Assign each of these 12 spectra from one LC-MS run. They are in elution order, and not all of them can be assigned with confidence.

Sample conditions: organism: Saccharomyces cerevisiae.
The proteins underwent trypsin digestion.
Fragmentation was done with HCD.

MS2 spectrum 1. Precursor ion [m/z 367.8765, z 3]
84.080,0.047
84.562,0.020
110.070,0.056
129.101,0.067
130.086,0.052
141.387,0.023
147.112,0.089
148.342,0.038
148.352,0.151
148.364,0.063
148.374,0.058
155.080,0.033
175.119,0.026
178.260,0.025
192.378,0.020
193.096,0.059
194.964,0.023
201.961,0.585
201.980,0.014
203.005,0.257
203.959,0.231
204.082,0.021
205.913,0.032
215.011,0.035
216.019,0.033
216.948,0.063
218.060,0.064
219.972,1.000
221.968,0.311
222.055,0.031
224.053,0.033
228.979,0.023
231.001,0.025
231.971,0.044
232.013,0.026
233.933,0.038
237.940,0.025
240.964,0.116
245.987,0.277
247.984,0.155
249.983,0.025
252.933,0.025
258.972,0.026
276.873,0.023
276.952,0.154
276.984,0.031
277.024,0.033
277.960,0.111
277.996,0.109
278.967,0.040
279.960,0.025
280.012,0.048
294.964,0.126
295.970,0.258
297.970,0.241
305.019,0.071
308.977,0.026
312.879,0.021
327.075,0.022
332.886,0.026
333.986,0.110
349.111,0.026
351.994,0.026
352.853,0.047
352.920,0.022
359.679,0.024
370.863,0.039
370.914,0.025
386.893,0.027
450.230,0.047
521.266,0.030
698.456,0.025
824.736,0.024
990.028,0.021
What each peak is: -
Call: unidentified

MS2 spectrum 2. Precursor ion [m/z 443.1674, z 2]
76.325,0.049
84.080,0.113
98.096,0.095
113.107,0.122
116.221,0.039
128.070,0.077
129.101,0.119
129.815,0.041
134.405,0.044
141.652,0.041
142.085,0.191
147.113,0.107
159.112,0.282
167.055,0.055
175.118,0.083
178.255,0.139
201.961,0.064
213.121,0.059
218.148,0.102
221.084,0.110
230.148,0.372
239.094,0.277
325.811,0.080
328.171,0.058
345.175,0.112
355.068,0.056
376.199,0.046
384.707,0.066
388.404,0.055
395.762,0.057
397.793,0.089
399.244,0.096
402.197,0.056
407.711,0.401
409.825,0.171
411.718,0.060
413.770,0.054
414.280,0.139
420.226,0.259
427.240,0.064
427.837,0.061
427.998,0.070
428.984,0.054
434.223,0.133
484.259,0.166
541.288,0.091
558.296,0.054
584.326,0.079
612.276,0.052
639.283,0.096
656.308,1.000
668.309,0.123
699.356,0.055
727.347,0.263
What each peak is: -
Call: no confident match

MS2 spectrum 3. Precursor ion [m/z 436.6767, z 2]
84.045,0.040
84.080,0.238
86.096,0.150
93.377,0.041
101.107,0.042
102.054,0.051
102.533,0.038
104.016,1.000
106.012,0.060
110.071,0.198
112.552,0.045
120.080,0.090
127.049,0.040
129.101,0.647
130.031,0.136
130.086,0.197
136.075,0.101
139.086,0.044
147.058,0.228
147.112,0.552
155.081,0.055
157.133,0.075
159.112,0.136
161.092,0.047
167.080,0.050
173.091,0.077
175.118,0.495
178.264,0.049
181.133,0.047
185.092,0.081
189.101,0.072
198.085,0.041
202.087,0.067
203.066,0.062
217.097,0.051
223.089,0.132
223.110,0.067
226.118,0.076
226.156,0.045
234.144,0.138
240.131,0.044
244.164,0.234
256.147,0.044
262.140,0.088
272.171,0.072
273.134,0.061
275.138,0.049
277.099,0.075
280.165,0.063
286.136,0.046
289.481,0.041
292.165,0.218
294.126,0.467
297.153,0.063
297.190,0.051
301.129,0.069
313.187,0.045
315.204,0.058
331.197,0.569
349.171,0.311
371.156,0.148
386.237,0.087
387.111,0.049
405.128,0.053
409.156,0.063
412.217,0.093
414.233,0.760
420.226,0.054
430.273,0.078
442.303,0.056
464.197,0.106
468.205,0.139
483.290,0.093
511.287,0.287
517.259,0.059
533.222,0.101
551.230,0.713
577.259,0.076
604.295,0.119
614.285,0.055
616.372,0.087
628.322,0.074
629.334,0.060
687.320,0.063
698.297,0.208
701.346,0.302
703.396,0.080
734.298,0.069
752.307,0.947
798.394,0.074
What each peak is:
ion	m/z
y1 +K	147.112
y2 +D	262.140
y3 +S	349.171
y4 +D	464.197
y5 +S	551.230
y6 +F	698.297
b3 +C[+71.0371]FS	409.156
y1-H2O	129.101
y1-NH3	130.086
y5-H2O	533.222
a1	147.058
a2	294.126
int SDSD	405.128
Imm-K-NH3	84.080
Imm-K	101.107
Imm-F	120.080
Call: C[+71.0371]FSDSDK
Reliability: 0.90
Likely also present: KADVPPPSADPSK (3+, m/z 436.90): y2 234.144, y3 331.197, b4 414.233, b5 511.287, y5 517.259, y6 604.295, y7 701.346, y8 798.394

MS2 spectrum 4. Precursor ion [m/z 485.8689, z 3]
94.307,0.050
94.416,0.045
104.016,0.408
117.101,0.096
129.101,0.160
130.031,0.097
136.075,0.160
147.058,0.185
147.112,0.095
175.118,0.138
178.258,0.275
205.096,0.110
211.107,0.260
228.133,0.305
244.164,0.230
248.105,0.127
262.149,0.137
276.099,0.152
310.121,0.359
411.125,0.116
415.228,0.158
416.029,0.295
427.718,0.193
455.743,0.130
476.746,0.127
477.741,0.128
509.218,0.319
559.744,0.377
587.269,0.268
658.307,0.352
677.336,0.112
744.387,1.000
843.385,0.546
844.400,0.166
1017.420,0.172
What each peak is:
ion	m/z
y1 +R	175.118
y2 +S	262.149
y5 +GHM	587.269
y6 +A	658.307
y8 +GQ	843.385
y9 +C[+71.0371]	1017.420
y9^2+	509.218
y10^2+ +T	559.744
a1	147.058
a2	310.121
Imm-Y	136.075
Call: C[+71.0371]YTC[+71.0371]GQAGHMSR
Reliability: 0.90

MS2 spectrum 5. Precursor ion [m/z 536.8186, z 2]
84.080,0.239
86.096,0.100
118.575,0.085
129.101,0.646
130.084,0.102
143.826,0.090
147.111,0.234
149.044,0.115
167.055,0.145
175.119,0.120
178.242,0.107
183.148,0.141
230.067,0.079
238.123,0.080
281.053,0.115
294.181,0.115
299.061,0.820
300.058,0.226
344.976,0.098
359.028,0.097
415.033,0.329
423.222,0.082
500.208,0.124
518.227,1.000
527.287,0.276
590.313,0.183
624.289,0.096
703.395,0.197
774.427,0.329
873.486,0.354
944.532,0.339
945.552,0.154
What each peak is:
ion	m/z
y1 +R	175.119
y4 +C[+71.0371]LQ	590.313
y5 +I	703.395
y6 +A	774.427
y7 +V	873.486
y8 +A	944.532
Imm-K-NH3	84.080
Imm-L/I	86.096
Call: KAVAIC[+71.0371]LQR
Reliability: 0.90

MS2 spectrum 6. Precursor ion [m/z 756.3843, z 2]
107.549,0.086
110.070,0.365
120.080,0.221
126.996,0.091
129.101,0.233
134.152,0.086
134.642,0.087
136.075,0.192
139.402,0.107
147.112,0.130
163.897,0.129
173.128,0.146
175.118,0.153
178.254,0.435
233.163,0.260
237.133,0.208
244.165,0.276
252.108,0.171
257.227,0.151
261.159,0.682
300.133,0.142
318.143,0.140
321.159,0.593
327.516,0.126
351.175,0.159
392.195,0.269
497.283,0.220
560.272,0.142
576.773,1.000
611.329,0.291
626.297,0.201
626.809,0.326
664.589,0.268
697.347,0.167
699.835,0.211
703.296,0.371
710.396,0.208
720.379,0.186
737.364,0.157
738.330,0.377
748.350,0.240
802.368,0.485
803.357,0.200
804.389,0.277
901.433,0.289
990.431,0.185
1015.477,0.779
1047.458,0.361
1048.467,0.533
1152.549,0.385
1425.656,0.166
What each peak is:
ion	m/z
y1 +K	147.112
y2 +C[+71.0371]	321.159
y3 +A	392.195
y5 +C[+71.0371]H	703.296
y6 +V	802.368
y7 +V	901.433
y8 +N	1015.477
y9 +H	1152.549
y9^2+	576.773
y10^2+ +V	626.297
y11^2+ +F	699.835
b2 +LF	261.159
b4 +VH	497.283
b5 +N	611.329
b6 +V	710.396
y1-H2O	129.101
a2	233.163
int VH	237.133
int HN	252.108
int VHN	351.175
Imm-H	110.070
Imm-F	120.080
Call: LFVHNVVC[+71.0371]HAC[+71.0371]K
Reliability: 0.90

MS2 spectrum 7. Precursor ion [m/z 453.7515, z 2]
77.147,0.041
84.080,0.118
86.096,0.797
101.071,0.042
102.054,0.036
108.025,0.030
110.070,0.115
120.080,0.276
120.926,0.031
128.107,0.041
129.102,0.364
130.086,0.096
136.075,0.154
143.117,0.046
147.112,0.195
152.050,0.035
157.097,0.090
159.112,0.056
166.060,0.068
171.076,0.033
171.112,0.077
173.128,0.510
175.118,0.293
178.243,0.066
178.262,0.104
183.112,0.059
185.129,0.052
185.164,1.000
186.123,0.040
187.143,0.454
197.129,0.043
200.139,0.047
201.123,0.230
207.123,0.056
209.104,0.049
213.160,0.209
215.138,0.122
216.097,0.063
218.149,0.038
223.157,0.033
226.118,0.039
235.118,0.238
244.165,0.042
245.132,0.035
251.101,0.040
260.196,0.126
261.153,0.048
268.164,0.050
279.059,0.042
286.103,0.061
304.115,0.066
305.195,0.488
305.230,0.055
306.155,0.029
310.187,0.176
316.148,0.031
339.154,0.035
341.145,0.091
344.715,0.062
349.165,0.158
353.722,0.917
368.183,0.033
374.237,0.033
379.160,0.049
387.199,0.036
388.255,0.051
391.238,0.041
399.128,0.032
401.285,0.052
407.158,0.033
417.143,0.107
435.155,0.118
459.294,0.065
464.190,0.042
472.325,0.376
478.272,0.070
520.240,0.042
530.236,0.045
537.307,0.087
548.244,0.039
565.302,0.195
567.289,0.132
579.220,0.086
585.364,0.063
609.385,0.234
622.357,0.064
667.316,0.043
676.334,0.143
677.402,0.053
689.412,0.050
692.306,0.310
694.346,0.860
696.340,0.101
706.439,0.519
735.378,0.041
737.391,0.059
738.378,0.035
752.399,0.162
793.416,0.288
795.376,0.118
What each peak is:
ion	m/z
y1 +K	147.112
y2 +I	260.196
y3 +M	391.238
y4 +S	478.272
y5 +S	565.302
y6 +E	694.346
y7 +V	793.416
b2 +LV	213.160
y1-H2O	129.102
y1-NH3	130.086
y6-H2O	676.334
a2	185.164
int ESS-H2O	286.103
int ESS	304.115
int VES	316.148
int ESSM	435.155
Imm-K-NH3	84.080
Imm-L/I	86.096
Imm-E	102.054
Call: LVESSMIK
Reliability: 0.99
Molecular formula: C39H71N9O13S
Error: -0.8 ppm

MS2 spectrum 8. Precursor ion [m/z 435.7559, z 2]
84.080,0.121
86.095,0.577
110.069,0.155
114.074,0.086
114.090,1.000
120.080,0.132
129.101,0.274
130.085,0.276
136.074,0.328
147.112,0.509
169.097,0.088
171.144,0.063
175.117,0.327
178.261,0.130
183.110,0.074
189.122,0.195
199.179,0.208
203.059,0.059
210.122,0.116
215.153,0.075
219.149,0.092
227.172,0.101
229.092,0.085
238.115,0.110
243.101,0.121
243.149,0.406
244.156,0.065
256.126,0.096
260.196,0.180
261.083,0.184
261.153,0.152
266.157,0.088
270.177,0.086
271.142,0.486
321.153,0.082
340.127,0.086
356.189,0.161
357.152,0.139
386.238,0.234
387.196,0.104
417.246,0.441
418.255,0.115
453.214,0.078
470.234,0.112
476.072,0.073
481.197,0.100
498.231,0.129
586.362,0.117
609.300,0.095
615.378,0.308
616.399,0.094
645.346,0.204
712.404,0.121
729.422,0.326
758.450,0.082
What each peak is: -
Call: not identified

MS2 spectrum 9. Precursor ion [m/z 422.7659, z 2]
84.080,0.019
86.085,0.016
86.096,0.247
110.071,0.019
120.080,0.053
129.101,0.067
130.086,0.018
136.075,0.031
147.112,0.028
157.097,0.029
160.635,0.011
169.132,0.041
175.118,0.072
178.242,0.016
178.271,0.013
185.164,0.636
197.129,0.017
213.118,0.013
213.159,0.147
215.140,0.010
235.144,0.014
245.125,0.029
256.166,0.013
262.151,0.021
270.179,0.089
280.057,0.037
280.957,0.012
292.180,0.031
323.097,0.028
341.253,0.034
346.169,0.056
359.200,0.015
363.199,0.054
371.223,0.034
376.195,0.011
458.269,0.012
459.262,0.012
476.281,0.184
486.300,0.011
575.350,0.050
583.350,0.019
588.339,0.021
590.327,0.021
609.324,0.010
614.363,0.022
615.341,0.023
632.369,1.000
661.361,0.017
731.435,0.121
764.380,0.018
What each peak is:
ion	m/z
y1 +R	175.118
y2 +S	262.151
y3 +T	363.199
y4 +I	476.281
y5 +V	575.350
y6 +G	632.369
y7 +V	731.435
b2 +LV	213.159
b3 +G	270.179
y2-NH3	245.125
y3-NH3	346.169
y4-H2O	458.269
y4-NH3	459.262
y6-H2O	614.363
y6-NH3	615.341
a2	185.164
int VG-CO	129.101
int VG	157.097
int IT-H2O	197.129
int IT	215.140
int VGV	256.166
Imm-L/I	86.096
Call: LVGVITSR
Reliability: 0.98
Molecular formula: C37H69N11O11
Error: -0.7 ppm

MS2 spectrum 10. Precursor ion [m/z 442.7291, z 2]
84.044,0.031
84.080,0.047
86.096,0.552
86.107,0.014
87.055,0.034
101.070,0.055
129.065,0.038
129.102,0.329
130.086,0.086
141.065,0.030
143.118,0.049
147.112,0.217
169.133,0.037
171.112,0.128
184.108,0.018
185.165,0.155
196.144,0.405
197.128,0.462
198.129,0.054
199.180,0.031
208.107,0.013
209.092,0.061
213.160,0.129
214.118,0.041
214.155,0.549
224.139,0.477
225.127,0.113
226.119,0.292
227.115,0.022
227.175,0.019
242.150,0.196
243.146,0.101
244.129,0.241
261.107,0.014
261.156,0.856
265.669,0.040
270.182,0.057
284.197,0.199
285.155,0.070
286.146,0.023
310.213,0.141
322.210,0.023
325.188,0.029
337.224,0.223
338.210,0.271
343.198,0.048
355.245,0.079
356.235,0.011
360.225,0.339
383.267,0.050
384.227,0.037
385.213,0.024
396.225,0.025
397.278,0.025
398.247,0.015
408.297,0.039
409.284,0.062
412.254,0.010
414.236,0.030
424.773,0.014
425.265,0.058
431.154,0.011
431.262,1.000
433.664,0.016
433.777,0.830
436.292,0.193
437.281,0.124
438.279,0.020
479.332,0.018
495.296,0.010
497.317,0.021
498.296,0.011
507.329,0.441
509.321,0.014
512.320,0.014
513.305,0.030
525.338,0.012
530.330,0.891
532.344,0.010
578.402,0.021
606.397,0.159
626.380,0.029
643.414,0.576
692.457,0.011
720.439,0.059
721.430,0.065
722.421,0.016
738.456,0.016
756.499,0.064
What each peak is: -
Call: no reliable match

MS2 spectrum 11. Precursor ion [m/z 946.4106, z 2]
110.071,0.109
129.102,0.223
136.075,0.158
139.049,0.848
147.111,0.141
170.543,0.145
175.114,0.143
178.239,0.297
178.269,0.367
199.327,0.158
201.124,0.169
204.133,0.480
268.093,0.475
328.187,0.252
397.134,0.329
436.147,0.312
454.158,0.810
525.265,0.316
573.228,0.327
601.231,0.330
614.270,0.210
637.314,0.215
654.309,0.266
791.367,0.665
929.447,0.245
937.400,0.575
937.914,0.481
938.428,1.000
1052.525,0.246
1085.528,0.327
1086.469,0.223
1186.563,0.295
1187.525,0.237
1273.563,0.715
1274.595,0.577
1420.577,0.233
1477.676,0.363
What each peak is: -
Call: unknown

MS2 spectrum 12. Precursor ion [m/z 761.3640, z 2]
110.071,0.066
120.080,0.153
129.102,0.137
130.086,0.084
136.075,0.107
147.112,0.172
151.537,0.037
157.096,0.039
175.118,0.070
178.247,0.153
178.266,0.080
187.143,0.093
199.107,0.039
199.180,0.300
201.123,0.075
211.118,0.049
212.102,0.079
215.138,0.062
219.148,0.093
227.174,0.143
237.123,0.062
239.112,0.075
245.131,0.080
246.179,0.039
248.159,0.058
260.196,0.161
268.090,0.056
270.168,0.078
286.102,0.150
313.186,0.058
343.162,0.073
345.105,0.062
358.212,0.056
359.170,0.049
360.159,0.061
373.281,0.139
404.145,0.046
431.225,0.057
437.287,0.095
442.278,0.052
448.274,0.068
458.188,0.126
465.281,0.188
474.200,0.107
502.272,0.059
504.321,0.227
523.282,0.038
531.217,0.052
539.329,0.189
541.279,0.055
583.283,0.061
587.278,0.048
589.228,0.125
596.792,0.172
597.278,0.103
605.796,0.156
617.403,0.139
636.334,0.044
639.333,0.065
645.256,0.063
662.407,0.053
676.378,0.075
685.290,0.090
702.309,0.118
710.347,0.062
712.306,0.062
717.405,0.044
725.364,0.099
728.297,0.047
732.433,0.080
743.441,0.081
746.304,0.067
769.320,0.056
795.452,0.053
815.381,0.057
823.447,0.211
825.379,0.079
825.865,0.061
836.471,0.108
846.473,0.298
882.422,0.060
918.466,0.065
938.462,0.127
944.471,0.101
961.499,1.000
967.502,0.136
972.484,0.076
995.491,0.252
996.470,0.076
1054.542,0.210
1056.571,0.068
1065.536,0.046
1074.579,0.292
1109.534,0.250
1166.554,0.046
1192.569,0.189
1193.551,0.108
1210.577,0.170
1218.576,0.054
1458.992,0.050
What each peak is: -
Call: unassigned